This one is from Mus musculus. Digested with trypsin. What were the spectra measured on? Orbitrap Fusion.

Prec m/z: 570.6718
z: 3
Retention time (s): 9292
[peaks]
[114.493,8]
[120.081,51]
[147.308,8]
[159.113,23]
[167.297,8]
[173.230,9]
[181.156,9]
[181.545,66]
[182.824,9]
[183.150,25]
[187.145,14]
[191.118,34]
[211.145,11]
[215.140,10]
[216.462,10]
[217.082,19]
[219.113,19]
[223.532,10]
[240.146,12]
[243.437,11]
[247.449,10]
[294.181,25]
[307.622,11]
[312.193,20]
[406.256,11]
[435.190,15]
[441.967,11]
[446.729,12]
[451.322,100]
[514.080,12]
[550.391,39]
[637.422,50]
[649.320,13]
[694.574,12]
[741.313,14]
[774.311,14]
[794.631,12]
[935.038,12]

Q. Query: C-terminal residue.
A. K, that is, lysine.

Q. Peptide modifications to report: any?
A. Modified: yes (a TMTpro tag on K13).

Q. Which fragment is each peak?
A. y1 at 451.322, y2 at 550.391, y3 at 637.422, b2 at 219.113, b4 at 435.190, b6 at 649.320, a2 at 191.118, internal PI-CO at 183.150, internal IT-CO at 187.145, internal PI at 211.145, internal IT at 215.140, internal SE at 217.082, internal ITP-H2O at 294.181, internal ITP at 312.193, imm F at 120.081

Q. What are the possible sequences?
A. FASEITPITISVK(tmtpro), probability 99%

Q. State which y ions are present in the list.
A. y1, y2 and y3.

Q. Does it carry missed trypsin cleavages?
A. There are none.

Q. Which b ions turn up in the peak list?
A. b2, b4 and b6.